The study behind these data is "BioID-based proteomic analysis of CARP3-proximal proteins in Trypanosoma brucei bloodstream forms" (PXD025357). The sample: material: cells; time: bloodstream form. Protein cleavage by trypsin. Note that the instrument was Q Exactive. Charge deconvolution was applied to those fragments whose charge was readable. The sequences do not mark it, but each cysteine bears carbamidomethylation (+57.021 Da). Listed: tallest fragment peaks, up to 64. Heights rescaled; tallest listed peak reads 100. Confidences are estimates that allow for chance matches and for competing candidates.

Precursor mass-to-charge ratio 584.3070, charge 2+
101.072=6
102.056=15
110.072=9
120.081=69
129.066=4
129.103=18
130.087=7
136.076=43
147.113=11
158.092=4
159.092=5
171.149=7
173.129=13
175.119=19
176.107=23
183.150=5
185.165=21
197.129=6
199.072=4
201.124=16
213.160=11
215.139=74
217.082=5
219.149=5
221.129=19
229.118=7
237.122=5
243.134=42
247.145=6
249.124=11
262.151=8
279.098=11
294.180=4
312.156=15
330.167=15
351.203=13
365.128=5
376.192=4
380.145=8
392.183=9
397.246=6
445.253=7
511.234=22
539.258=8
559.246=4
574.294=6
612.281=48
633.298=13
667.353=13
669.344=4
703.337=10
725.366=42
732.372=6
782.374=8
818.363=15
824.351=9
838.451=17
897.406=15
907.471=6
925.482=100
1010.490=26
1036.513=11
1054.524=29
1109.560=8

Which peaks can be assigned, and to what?
102.056 is imm(E) | 120.081 is imm(F) | 129.103 is y1-H2O | 130.087 is y1-NH3 | 147.113 is y1 | 173.129 is int. SL-CO | 199.072 is int. ES-H2O | 201.124 is int. SL | 215.139 is a2 | 217.082 is int. ES | 243.134 is b2 | 294.180 is y2 | 312.156 is b3-H2O | 330.167 is b3 | 351.203 is y3 | 365.128 is int. CGF | 511.234 is y4 | 612.281 is y5 | 725.366 is y6 | 838.451 is y7 | 907.471 is y8-H2O | 925.482 is y8 | 1036.513 is y9-H2O | 1054.524 is y9

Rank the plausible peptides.
* IESLLTCGFK | confident

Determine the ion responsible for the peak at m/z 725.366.
The identity of the m/z 725.366 peak is y6: the last 6 residues (LTCGFK), charge 1+.

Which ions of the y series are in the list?
y1, y2, y3, y4, y5, y6, y7, y8 and y9.